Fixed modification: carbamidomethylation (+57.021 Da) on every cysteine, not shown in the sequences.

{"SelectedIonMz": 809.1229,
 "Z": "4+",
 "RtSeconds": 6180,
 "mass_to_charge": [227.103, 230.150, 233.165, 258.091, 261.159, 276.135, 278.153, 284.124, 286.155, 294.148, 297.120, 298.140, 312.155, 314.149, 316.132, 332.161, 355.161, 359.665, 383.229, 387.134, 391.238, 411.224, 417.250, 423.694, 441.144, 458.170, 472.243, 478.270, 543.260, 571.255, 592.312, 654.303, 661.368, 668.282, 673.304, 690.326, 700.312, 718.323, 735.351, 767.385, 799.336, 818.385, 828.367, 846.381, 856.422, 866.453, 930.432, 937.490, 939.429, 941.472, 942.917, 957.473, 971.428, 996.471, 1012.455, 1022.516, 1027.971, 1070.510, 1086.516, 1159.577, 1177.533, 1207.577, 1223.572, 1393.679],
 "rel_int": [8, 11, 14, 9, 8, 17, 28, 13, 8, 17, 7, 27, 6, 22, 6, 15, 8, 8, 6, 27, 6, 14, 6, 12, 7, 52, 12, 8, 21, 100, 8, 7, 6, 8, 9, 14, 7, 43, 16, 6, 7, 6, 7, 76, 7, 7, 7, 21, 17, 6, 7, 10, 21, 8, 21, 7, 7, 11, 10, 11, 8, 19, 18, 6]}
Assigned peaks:
- 278.153: y2 +MK
- 391.238: y3 +I
- 478.270: y4 +S
- 258.091: b2 +CP
- 387.134: b3 +E
- 458.170: b4 +A
- 571.255: b5 +L
- 718.323: b6 +F
- 846.381: b7 +Q
- 1177.533: b10 +PSF
- 700.312: b6-H2O
- 828.367: b7-H2O
- 1012.455: b9-H2O
- 543.260: a5
- 690.326: a6
- 818.385: a7
- 227.103: int PE
- 233.165: int LF-CO
- 261.159: int LF
- 276.135: int FQ
- 298.140: int PEA
- 314.149: int PSF-H2O
- 332.161: int PSF
- 411.224: int PEAL
Hits:
- CPEALFQPSFLGMECSGLHETVYTSIMK selected as M+1 (prob. 90%)
Formula: C142H218N34O44S4 | Matched intensity: 59% | Cleavages seen: 10 of 27 | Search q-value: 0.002

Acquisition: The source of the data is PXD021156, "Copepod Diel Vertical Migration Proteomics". Sample conditions: organism: Pleuromamma xiphias; material: whole body (single copepod); setting: open ocean, subtropical Atlantic, plankton tow. The digesting enzyme was trypsin. Instrument and fragmentation method: Q Exactive, HCD.